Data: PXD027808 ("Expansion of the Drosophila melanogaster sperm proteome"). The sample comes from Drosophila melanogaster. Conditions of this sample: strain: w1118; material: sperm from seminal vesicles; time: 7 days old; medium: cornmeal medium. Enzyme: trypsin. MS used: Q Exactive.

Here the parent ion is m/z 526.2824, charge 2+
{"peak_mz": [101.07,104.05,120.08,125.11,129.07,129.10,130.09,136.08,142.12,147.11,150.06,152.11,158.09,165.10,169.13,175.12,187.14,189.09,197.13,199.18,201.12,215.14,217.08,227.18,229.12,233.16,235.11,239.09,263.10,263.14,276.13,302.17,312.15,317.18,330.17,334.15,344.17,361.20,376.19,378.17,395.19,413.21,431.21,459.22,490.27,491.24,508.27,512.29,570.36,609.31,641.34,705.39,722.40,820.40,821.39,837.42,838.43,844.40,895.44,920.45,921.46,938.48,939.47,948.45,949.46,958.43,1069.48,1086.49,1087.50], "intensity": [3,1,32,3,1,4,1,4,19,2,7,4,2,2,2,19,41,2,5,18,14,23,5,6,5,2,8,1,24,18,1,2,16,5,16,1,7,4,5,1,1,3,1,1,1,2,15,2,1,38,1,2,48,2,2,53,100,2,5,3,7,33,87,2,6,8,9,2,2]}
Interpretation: ITDLTFWR
Confidence: very high
Molecular formula: C50H74N12O13 | Monoisotopic mass: 1050.5498 Da | Bond coverage: 7 of 7 | Neutral mass: 1050.550 Da
Fragment ions: 120.08: imm F, 158.09: y1-17, 175.12: y1, 187.14: a2, 189.09: int(TD-28), 197.13: b2-18, 201.12: int(DL-28), 215.14: b2, 217.08: int(TD), 229.12: int(DL), 312.15: b3-18, 330.17: b3, 334.15: int(FW), 344.17: y2-17, 361.20: y2, 431.21: int(TDLT), 491.24: y3-17, 508.27: y3, 609.31: y4, 722.40: y5, 820.40: y6-17, 837.42: y6, 938.48: y7